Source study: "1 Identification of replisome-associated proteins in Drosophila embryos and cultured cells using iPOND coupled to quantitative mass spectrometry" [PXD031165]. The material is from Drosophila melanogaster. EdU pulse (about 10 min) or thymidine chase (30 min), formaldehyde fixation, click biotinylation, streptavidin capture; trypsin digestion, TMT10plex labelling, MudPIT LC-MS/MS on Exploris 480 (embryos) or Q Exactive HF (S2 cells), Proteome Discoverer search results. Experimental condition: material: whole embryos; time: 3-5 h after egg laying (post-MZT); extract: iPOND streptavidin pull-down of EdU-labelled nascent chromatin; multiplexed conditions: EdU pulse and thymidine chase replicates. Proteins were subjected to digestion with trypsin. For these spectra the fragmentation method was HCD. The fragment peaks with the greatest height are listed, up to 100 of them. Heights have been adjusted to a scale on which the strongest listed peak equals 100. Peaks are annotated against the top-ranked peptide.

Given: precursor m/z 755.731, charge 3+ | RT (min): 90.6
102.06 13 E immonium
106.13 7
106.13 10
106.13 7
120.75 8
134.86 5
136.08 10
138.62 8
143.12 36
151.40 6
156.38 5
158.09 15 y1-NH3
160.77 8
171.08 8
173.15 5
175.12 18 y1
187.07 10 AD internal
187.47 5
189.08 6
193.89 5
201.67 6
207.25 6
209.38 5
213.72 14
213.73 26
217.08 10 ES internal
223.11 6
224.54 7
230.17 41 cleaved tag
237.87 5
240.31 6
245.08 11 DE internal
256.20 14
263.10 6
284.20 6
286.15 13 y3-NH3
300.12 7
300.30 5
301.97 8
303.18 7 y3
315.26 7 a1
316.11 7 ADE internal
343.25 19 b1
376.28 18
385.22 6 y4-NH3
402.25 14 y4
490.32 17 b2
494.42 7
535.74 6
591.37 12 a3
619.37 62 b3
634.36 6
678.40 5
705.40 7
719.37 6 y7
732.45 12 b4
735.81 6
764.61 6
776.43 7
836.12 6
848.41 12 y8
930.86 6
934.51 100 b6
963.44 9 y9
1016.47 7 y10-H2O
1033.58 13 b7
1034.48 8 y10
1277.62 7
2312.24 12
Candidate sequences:
1. [TMT6plex]-LFEISDVVVADESTEVGAR | 99%
Modified residues: a TMT 6/10/11-plex tag on the N-terminus
Monoisotopic mass: 2264.1739 Da
Matched intensity: 55%
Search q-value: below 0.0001
Neutral mass: 2264.171 Da
Residues the ladder does not order: S5-D6, S13-E15, G17-A18